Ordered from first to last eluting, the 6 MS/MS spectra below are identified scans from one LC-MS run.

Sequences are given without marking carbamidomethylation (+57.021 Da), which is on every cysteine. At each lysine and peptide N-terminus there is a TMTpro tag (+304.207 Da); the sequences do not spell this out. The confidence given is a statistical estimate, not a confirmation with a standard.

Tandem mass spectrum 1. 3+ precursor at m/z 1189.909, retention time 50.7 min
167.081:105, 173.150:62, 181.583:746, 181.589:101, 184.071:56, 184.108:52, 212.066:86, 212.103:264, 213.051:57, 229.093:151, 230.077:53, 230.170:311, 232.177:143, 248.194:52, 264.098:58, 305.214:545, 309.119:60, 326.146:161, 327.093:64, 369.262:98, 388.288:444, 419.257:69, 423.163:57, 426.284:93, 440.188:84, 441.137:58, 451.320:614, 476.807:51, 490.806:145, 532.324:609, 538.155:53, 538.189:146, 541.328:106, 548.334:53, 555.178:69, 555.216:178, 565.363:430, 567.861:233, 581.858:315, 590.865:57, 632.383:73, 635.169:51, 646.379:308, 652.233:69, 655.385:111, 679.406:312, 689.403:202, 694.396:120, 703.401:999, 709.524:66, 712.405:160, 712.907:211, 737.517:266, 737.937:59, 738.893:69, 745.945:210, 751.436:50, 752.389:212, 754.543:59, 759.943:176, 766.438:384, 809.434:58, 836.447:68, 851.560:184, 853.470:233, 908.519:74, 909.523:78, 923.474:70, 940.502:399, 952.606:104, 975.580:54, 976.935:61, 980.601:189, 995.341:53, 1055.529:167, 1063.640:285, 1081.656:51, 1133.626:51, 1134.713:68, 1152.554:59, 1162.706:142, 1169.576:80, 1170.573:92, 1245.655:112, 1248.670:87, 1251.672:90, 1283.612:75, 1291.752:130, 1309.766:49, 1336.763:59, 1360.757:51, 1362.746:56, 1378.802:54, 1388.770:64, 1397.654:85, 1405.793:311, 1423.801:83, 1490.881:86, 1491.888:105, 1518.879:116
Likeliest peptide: KNET[Phospho]VENIPNNNDNNNDSSSNNK (0.99)
Annotation:
| m/z | ion |
|---|---|
| 184.108 | int. PN-CO |
| 212.103 | int. PN |
| 229.093 | int. NN |
| 230.077 | int. ND |
| 305.214 | tag ion |
| 326.146 | int. PNN |
| 369.262 | b1 2+ |
| 426.284 | b2 2+ |
| 440.188 | int. PNNN |
| 451.320 | y1 |
| 490.806 | b3 2+ |
| 532.324 | b4-H3PO4 2+ |
| 548.334 | y2-NH3 |
| 555.216 | int. PNNND |
| 565.363 | y2 |
| 581.858 | b5-H3PO4 2+ |
| 646.379 | b6-H3PO4 2+ |
| 679.406 | y3 |
| 703.401 | b7-H3PO4 2+ |
| 709.524 | a1 |
| 737.517 | b1 |
| 752.389 | b7 2+ |
| 759.943 | b8-H3PO4 2+ |
| 766.438 | y4 |
| 836.447 | y5-NH3 |
| 851.560 | b2 |
| 853.470 | y5 |
| 923.474 | y6-NH3 |
| 940.502 | y6 |
| 952.606 | a3 |
| 980.601 | b3 |
| 1055.529 | y7 |
| 1063.640 | b4-H3PO4 |
| 1152.554 | y8-NH3 |
| 1162.706 | b5-H3PO4 |
| 1169.576 | y8 |
| 1170.573 | y8 M+1 |
| 1283.612 | y9 |
| 1291.752 | b6-H3PO4 |
| 1397.654 | y10 |
| 1405.793 | b7-H3PO4 |
| 1518.879 | b8-H3PO4 |

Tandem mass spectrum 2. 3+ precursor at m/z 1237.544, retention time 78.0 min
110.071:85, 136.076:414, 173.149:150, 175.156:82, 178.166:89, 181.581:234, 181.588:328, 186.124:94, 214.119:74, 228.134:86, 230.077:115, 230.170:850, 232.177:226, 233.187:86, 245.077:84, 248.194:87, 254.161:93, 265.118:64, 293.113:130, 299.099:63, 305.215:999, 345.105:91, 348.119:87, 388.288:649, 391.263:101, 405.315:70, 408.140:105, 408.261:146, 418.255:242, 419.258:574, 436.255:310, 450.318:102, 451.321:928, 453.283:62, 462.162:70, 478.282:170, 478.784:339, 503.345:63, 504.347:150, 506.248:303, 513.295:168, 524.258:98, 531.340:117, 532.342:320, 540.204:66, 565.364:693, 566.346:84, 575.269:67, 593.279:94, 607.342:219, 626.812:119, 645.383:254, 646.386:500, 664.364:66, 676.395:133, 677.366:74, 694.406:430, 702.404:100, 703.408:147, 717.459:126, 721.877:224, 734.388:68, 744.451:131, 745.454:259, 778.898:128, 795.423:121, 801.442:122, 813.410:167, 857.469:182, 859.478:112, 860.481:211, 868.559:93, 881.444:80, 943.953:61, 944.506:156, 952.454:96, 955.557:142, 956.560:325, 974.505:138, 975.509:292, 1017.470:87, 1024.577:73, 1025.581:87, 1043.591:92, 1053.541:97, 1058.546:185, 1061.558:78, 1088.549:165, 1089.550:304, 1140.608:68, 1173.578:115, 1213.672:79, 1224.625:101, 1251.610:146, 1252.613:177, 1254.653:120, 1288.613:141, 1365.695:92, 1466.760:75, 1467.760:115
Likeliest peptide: MKTEDNDNS[Phospho]YDEYEDDNSYENK (0.99)
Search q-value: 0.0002
Annotation:
| m/z | ion |
|---|---|
| 136.076 | imm Y |
| 305.215 | tag ion |
| 345.105 | int. DND |
| 408.140 | int. YDE |
| 408.261 | a1 |
| 436.255 | b1 |
| 451.321 | y1 |
| 565.364 | y2 |
| 607.342 | b5 2+ |
| 664.364 | b6 2+ |
| 676.395 | y3-H2O |
| 694.406 | y3 |
| 721.877 | b7 2+ |
| 778.898 | b8 2+ |
| 813.410 | b9-H3PO4 2+ |
| 857.469 | y4 |
| 868.559 | b2 |
| 944.506 | y5 |
| 952.454 | b11-H3PO4 2+ |
| 1058.546 | y6 |
| 1173.578 | y7 |
| 1213.672 | b5 |

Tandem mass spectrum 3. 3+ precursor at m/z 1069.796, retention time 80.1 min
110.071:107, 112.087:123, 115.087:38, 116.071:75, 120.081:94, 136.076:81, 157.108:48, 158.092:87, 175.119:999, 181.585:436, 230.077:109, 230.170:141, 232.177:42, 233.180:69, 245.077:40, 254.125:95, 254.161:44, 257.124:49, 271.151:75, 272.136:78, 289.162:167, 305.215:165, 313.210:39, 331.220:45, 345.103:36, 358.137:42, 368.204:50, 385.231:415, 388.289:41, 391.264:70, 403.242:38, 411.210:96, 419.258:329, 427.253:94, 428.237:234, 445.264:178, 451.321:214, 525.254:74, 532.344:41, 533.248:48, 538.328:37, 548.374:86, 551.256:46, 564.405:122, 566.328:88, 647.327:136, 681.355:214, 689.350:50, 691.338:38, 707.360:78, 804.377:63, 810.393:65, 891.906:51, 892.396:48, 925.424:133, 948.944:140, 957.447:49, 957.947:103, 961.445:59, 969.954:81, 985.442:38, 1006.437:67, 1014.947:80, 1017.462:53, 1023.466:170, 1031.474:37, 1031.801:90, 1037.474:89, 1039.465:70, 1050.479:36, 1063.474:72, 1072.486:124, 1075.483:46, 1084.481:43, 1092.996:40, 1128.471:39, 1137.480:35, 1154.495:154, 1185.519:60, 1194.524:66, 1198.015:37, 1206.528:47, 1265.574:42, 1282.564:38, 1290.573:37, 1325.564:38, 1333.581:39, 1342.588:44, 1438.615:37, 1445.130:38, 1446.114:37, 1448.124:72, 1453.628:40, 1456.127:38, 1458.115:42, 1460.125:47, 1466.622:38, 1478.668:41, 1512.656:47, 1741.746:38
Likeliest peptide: NFDEDNDQQYNVS[Phospho]FERDFDNRR (0.98)
Annotation:
| m/z | ion |
|---|---|
| 112.087 | imm R-NH3 |
| 120.081 | imm F |
| 136.076 | imm Y |
| 157.108 | y1-H2O |
| 158.092 | y1-NH3 |
| 175.119 | y1 |
| 272.136 | y4-NH3 2+ |
| 305.215 | tag ion |
| 313.210 | y2-H2O |
| 331.220 | y2 |
| 345.103 | int. DND |
| 358.137 | int. NDQ |
| 391.264 | a1 |
| 419.258 | b1 |
| 427.253 | y3-H2O |
| 428.237 | y3-NH3 |
| 445.264 | y3 |
| 533.248 | int. FDNR |
| 538.328 | a2 |
| 566.328 | b2 |
| 681.355 | b3 |
| 689.350 | y5-H2O |
| 707.360 | y5 |
| 804.377 | y6-H2O |
| 810.393 | b4 |
| 925.424 | b5 |
| 1039.465 | b6 |
| 1092.996 | y17-H3PO4 2+ |
| 1154.495 | b7 |
| 1282.564 | b8 |

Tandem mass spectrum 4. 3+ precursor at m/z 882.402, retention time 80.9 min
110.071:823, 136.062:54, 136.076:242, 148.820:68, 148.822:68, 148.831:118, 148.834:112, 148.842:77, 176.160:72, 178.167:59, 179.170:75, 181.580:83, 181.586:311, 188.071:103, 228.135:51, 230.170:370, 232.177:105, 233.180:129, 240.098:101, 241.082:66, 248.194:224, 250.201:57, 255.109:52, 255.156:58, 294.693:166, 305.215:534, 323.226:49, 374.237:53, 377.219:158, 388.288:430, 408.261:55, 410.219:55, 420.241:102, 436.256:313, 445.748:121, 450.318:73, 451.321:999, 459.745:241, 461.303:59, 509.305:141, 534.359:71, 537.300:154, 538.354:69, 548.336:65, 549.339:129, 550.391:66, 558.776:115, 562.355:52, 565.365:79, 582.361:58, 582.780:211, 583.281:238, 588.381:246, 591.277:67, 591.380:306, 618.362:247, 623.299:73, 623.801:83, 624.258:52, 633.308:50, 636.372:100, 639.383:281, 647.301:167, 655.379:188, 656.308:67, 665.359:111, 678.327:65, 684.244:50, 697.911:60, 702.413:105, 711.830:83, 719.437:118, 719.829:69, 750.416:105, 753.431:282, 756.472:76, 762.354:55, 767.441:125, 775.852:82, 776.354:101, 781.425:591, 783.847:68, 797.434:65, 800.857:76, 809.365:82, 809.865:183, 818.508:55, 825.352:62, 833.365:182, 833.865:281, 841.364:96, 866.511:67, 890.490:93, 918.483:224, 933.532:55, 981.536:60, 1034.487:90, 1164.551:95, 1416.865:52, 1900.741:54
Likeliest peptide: MLS[Phospho]YHM[Oxidation]DEQEDVQGMK (0.99)
Annotation:
| m/z | ion |
|---|---|
| 110.071 | imm H |
| 136.076 | imm Y |
| 305.215 | tag ion |
| 408.261 | a1 |
| 436.256 | b1 |
| 451.321 | y1 |
| 459.745 | b5-H3PO4 2+ |
| 549.339 | b2 |
| 582.361 | y2 |
| 618.362 | b3-H3PO4 |
| 639.383 | y3 |
| 750.416 | y4-NH3 |
| 767.441 | y4 |
| 781.425 | b4-H3PO4 |
| 783.847 | b10-H3PO4 2+ |
| 841.364 | b11-H3PO4 2+ |
| 866.511 | y5 |
| 918.483 | b5-H3PO4 |
| 981.536 | y6 |

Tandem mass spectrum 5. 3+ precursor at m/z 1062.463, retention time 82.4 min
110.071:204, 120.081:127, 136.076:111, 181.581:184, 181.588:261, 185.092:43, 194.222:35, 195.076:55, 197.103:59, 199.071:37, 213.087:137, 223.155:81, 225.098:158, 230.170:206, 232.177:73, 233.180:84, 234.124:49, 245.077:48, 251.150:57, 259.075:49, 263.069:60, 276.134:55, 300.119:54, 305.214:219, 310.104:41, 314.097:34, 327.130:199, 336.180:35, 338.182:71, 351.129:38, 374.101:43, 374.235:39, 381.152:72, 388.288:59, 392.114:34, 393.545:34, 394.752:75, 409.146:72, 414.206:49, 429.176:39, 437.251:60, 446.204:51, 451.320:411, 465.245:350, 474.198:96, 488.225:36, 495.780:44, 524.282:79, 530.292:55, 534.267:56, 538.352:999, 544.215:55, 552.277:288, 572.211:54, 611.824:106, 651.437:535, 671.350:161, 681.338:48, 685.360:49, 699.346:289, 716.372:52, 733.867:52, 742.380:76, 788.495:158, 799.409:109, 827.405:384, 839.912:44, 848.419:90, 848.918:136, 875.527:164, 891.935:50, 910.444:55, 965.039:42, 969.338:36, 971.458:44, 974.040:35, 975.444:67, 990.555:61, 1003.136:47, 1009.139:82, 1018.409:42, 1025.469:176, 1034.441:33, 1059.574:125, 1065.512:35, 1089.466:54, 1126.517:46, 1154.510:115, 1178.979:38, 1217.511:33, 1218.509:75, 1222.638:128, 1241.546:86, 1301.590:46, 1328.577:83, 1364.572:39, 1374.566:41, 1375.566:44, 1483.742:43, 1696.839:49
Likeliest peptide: CSFQM[Oxidation]DESSPDNFYS[Phospho]DSHLSK (0.99)
Annotation:
| m/z | ion |
|---|---|
| 110.071 | imm H |
| 120.081 | imm F |
| 136.076 | imm Y |
| 185.092 | int. SP |
| 197.103 | int. SH-CO |
| 213.087 | int. PD |
| 223.155 | int. HL-CO |
| 225.098 | int. SH |
| 245.077 | int. DE |
| 251.150 | int. HL |
| 263.069 | int. M[Oxidation]D |
| 276.134 | int. FQ |
| 300.119 | int. SPD |
| 305.214 | tag ion |
| 327.130 | int. PDN |
| 338.182 | int. SHL |
| 374.101 | int. M[Oxidation]DE-H2O |
| 392.114 | int. M[Oxidation]DE |
| 394.752 | y4 2+ |
| 437.251 | a1 |
| 451.320 | y1 |
| 465.245 | b1 |
| 474.198 | int. PDNF |
| 495.780 | y6 2+ |
| 524.282 | a2 |
| 530.292 | y7-H3PO4 2+ |
| 534.267 | b2-H2O |
| 538.352 | y2 |
| 552.277 | b2 |
| 611.824 | y8-H3PO4 2+ |
| 651.437 | y3 |
| 671.350 | a3 |
| 681.338 | b3-H2O |
| 685.360 | y9-H3PO4 2+ |
| 699.346 | b3 |
| 742.380 | y10-H3PO4 2+ |
| 788.495 | y4 |
| 799.409 | a4 |
| 827.405 | b4 |
| 848.419 | y12-H3PO4 2+ |
| 848.918 | y12-H3PO4 2+ M+1 |
| 875.527 | y5 |
| 891.935 | y13-H3PO4 2+ |
| 910.444 | b5-CH4SO |
| 990.555 | y6 |
| 1025.469 | b6-CH4SO |
| 1059.574 | y7-H3PO4 |
| 1089.466 | b6 |
| 1154.510 | b7-CH4SO |
| 1218.509 | b7 |
| 1222.638 | y8-H3PO4 |
| 1241.546 | b8-CH4SO |
| 1328.577 | b9-CH4SO |
| 1374.566 | b9-H2O |
| 1375.566 | b9-H2O M+1 |
| 1483.742 | y10-H3PO4 |

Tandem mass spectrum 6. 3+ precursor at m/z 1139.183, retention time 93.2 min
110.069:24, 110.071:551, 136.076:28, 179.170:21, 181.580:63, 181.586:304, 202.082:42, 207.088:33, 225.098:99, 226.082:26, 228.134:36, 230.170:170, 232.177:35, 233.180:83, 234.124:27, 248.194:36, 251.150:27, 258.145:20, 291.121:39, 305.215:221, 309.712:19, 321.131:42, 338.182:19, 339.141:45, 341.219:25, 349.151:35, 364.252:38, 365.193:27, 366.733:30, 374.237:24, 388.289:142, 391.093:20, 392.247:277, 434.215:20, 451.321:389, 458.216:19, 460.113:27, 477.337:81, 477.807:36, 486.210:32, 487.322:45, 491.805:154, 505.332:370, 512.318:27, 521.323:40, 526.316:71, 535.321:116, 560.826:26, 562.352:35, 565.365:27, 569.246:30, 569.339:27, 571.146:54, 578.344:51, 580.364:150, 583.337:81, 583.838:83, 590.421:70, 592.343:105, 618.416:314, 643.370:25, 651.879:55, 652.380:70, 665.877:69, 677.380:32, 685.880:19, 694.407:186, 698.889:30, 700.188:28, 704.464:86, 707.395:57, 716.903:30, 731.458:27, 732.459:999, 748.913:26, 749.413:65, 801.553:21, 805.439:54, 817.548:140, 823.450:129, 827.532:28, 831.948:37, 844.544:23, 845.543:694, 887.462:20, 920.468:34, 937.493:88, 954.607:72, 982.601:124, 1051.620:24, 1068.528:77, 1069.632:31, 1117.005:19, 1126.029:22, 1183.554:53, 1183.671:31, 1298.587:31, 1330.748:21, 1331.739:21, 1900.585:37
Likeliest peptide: SLINIHSNFT[Phospho]TEESCDDMNENEK (0.85); or SLINIHSNFTTEES[Phospho]CDDMNENEK (0.10)
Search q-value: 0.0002
Annotation under the best match:
| m/z | ion |
|---|---|
| 110.071 | imm H |
| 202.082 | int. SN |
| 207.088 | int. HS-H2O |
| 225.098 | int. HS |
| 228.134 | int. IN |
| 251.150 | int. IH |
| 305.215 | tag ion |
| 321.131 | int. HSN-H2O |
| 338.182 | int. IHS |
| 339.141 | int. HSN |
| 341.219 | int. LIN |
| 349.151 | int. SNF |
| 364.252 | a1 |
| 365.193 | int. NIH |
| 391.093 | int. CDD |
| 392.247 | b1 |
| 451.321 | y1 |
| 477.337 | a2 |
| 486.210 | int. HSNF |
| 487.322 | b2-H2O |
| 491.805 | b6 2+ |
| 505.332 | b2 |
| 526.316 | b7-H2O 2+ |
| 535.321 | b7 2+ |
| 562.352 | y2-H2O |
| 580.364 | y2 |
| 583.337 | b8-H2O 2+ |
| 583.838 | b8-H2O 2+ M+1 |
| 590.421 | a3 |
| 592.343 | b8 2+ |
| 618.416 | b3 |
| 665.877 | b9 2+ |
| 677.380 | y3-NH3 |
| 694.407 | y3 |
| 704.464 | a4 |
| 707.395 | b10-H3PO4 2+ |
| 732.459 | b4 |
| 805.439 | y4-H2O |
| 817.548 | a5 |
| 823.450 | y4 |
| 827.532 | b5-H2O |
| 845.543 | b5 |
| 920.468 | y5-NH3 |
| 937.493 | y5 |
| 954.607 | a6 |
| 982.601 | b6 |
| 1051.620 | b7-H2O |
| 1068.528 | y6 |
| 1069.632 | b7 |
| 1117.005 | b16 2+ |
| 1183.554 | y7 |
| 1183.671 | b8 |
| 1298.587 | y8 |
| 1330.748 | b9 |

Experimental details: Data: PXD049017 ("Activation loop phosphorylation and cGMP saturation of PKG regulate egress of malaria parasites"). The sample was prepared from Plasmodium falciparum 3D7. Experimental condition: strain: 3D7; material: schizonts; treatment: compound 2 for 2 h then washout for 15 min; extract: phosphopeptides (SMOAC TiO2 and Fe-NTA), high pH reversed-phase fraction; tmt mix: PKG-GFP control, pkg T695A and pkg T695E lines (rapamycin treated), 3 biological x 2 technical replicates; fraction: 4. Peptides were produced with trypsin as the protease. Recorded with HCD fragmentation (instrument: Orbitrap Eclipse).